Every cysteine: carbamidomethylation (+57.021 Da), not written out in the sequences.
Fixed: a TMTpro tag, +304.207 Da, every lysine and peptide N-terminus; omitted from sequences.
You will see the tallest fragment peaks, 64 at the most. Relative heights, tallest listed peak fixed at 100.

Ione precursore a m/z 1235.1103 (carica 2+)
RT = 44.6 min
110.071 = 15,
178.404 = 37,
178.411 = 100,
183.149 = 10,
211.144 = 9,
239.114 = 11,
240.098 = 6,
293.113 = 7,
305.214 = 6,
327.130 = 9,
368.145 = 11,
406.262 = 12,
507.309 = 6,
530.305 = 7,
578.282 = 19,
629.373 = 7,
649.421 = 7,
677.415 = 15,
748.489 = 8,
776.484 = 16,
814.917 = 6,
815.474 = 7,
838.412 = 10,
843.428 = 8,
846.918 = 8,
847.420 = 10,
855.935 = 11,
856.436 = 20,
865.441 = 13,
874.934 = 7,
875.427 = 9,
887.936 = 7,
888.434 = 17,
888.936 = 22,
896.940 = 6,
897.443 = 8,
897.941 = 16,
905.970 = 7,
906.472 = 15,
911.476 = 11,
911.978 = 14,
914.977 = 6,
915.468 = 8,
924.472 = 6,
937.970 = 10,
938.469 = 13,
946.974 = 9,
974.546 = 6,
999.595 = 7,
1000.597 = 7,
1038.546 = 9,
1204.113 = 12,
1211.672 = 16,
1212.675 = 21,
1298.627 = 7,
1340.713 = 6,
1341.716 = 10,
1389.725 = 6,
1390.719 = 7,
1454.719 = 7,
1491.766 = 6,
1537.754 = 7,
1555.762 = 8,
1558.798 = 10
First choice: TTGIVM[Oxidation]DSGDGVTHTVPIYEG
Certainty: fairly confident, 90%
Molecular formula: C100[13C]7H170N24[15N]2O38S
Monoisotopic mass: 2468.2066 Da
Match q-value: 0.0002
Neutral mass: 2468.206 Da
Order taken from the database: G3-I4, M6-D7, S8-T15, P17-I18, Y19-G21
Peak assignments: 110.071: Imm-H, 305.214: tag ion, 368.145: y3, 406.262: b1, 507.309: b2, 578.282: y5, 649.421: a4, 677.415: b4, 748.489: a5, 776.484: b5, 887.936: b15-H2O²⁺, 896.940: b15²⁺, 897.443: y8-H2O, 974.546: b7-CH4SO, 1038.546: b7, 1389.725: b12-CH4SO, 1390.719: b12-CH4SO 13C

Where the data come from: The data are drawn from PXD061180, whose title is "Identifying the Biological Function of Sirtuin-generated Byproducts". Material from Homo sapiens was analysed. The sample: strain: HCT116; material: cell lysate; extract: soluble fraction after 48-58 °C heat gradient; multiplexed treatments: water control, O-acetyl-ADP-ribose, ADP-ribose, nicotinamide, NAD, AMP (1 mM each). Protease: trypsin. Instrument: Orbitrap Fusion Lumos; fragmentation: HCD.